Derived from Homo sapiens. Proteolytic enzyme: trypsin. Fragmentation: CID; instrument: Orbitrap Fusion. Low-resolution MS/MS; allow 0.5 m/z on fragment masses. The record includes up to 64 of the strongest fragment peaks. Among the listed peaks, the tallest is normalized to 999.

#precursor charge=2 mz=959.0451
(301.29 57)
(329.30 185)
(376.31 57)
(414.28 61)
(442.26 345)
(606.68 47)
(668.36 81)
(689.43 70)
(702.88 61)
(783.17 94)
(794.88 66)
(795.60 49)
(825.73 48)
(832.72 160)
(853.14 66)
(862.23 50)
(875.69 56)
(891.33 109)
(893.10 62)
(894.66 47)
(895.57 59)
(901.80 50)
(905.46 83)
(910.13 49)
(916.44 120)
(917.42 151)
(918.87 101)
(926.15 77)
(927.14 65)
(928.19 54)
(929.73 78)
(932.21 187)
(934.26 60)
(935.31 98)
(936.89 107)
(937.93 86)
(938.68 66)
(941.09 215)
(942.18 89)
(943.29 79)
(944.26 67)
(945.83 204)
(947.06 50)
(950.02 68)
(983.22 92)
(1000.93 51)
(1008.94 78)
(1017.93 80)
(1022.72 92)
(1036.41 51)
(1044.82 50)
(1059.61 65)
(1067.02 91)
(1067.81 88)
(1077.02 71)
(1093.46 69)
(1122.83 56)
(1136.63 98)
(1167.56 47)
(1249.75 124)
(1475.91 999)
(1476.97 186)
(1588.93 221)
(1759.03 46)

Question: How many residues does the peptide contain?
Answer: Number of residues: 15.

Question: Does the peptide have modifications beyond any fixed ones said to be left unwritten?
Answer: Yes, a TMT 6/10/11-plex tag on the N-terminus and acetylation on K8.

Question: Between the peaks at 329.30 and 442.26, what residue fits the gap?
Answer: The two peaks differ by 112.96; this matches leucine or isoleucine (L/I), residue mass 113.08.

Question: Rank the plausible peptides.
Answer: [TMT6plex]-VIPELNGK[Acetyl]LTGMAFR
Estimated confidence: confident, 99%

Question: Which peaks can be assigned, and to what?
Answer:
* 301.29 = a1
* 329.30 = b1
* 376.31 = y3-NH3
* 414.28 = a2
* 442.26 = b2
* 668.36 = b4
* 895.57 = b6
* 950.02 = precursor-H2O++
* 1022.72 = y9
* 1122.83 = b8
* 1136.63 = y10
* 1249.75 = y11
* 1475.91 = y13
* 1476.97 = y13 13C
* 1588.93 = y14

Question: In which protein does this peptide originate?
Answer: Glyceraldehyde-3-phosphate dehydrogenase (GAPDH, P04406), residues 220 to 234.

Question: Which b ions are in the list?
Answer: b1, b2, b4, b6 and b8.

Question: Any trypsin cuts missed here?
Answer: Missed cleavages: none.

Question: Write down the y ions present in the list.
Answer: y9, y10, y11, y13 and y14.